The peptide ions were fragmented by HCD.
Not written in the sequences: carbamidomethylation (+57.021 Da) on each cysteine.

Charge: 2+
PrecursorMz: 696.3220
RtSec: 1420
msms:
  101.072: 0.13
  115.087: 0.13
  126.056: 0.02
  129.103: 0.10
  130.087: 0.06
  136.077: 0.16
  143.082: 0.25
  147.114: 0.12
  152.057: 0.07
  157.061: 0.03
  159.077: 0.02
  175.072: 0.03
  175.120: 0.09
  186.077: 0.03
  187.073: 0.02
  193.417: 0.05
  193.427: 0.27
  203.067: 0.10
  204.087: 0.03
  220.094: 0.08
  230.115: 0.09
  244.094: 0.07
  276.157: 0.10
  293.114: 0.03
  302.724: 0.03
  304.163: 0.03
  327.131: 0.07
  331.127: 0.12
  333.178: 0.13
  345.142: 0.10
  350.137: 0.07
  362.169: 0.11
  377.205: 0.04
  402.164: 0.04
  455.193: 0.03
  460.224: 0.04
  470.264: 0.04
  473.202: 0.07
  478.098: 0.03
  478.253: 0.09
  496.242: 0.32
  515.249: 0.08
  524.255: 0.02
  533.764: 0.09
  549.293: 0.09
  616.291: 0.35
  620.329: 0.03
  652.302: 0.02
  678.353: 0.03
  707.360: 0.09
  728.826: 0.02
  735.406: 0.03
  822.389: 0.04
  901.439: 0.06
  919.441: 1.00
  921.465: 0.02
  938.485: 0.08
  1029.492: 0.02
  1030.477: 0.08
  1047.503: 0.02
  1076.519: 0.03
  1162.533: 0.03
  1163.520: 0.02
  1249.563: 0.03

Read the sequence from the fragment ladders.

With m/z 696.3220 and charge 2+, the precursor has a neutral mass of 1390.629 Da.

Starting from water plus a proton (19.018), the y series reads from the C-terminus:
y1 147.114: +128.096 = K
y2 276.157: +129.043 = E
y3 377.205: +101.048 = T
y4 478.253: +101.048 = T
y5 549.293: +71.040 = A
y6 620.329: +71.036 = A
y7 707.360: +87.031 = S
y8 822.389: +115.029 = D
y9 919.441: +97.052 = P
y10 1047.503: +128.062 = Q
y11 1162.533: +115.030 = D
y12 1249.563: +87.030 = S
Intact peptide (MH+) less the final y ion: 142.07 = maybe A + A

Beginning at a proton (1.007), read the b ions from the N-terminus:
b2 143.082: +142.075 = maybe A + A
b3 230.115: +87.033 = S
b4 345.142: +115.027 = D
b5 473.202: +128.060 = Q

Together the steps give <gap 142.075>SDQPDSAATTEK, with each open stretch written as its mass.

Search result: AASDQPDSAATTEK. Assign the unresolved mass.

AA accounts for the 142.075 gap (calc. 142.074).
Whole peptide: calculated 1390.621 Da, measured 1390.629.

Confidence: 0.99
Matched peaks:
147.11 → y1+
276.16 → y2+
377.21 → y3+
478.25 → y4+
549.29 → y5+
620.33 → y6+
707.36 → y7+
822.39 → y8+
919.44 → y9+
460.22 → y9++
1047.50 → y10+
524.26 → y10++
1162.53 → y11+
1249.56 → y12+
143.08 → b2+
230.12 → b3+
345.14 → b4+
473.20 → b5+
129.10 → y1-H2O+
130.09 → y1-NH3+
901.44 → y9-H2O+
1029.49 → y10-H2O+
1030.48 → y10-NH3+
515.25 → y10-H2O++
327.13 → b4-H2O+
455.19 → b5-H2O+
115.09 → a2+
159.08 → int(AS)
175.07 → int(SD-CO)
203.07 → int(SD)
244.09 → int(DQ)
331.13 → int(SDQ)
402.16 → int(ASDQ)
101.07 → immonium Q